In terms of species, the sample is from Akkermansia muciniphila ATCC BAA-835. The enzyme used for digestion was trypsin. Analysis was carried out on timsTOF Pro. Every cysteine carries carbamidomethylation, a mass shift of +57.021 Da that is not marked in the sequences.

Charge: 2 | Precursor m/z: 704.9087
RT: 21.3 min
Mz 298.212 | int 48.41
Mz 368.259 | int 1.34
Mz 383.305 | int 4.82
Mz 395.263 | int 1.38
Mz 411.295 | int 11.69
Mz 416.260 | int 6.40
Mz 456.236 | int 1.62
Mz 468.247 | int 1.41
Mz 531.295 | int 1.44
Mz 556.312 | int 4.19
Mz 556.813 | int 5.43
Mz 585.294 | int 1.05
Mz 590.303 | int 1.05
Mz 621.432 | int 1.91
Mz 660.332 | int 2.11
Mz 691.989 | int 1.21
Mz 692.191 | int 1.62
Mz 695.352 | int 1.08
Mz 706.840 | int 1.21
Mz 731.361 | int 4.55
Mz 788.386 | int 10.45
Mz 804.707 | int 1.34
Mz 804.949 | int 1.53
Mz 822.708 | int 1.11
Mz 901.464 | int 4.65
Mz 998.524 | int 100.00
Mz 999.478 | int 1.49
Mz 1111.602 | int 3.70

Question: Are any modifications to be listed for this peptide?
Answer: Nope.

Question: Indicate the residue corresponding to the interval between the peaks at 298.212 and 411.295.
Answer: Subtraction gives 113.083, which matches the residue mass of leucine or isoleucine (L/I) (113.084).

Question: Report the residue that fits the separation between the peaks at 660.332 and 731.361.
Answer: The two peaks differ by 71.029; this matches alanine (A), residue mass 71.037.

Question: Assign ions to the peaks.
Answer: 998.524 -> y9, 298.212 -> b3, 411.295 -> b4, 788.386 -> y7, 416.260 -> y3, 556.813 -> y10^2+ isotope, 901.464 -> y8, 731.361 -> y6, 556.312 -> y10^2+, 1111.602 -> y10, 660.332 -> y5, 621.432 -> b6, 531.295 -> y4, 468.247 -> PIGAE internal

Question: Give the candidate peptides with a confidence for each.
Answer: AILIPIGAEDQLR
Est. probability: 99%

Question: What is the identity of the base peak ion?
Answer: m/z 998.524 is labelled y9, which refers to the last 9 residues (PIGAEDQLR), charge 1+.